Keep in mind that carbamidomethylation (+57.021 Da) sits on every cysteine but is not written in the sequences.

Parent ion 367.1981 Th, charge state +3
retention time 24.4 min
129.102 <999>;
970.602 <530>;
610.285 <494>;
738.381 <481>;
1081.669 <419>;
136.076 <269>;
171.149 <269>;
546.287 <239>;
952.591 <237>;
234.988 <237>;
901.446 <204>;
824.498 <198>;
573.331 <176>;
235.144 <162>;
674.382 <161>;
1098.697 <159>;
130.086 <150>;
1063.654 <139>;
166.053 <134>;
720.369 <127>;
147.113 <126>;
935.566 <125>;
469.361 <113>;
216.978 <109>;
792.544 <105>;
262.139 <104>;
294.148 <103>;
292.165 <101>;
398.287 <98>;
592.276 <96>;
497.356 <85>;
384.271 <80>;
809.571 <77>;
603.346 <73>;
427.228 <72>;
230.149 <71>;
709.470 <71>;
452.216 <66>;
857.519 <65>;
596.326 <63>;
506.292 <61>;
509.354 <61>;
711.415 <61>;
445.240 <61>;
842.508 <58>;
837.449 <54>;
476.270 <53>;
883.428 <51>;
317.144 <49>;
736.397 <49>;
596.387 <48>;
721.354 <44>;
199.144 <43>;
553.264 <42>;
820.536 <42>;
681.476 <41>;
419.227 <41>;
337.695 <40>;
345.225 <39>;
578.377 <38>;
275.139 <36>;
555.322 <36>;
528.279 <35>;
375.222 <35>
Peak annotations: 166.053: y1 +M(+15.99); 294.148: y2 +K; 452.216: y4 +GT; 553.264: y5 +T; 610.285: y6 +G; 738.381: y7 +K; 901.446: y8 +Y; 199.144: b2 +VV; 230.149: y2-CH4SO; 546.287: y6-CH4SO; 592.276: y6-H2O; 674.382: y7-CH4SO; 720.369: y7-H2O; 721.354: y7-NH3; 837.449: y8-CH4SO; 883.428: y8-H2O; 171.149: a2; 317.144: int(GTGT); 136.076: imm(Y)
Peptide: VVYKGTGTKM(+15.99)
Probability correct: 99%
Mods: oxidation on M10; Monoisotopic mass: 1098.5743 Da; Precursor error: -1.7 ppm; Intensity explained: 34%; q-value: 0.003; Neutral mass: 1098.572 Da; Residues the ladder does not order: G7-T8

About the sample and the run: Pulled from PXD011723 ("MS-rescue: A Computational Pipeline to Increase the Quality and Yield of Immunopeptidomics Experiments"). Sample species: Homo sapiens. Digestion enzyme: none used. The data come from Orbitrap Fusion Lumos.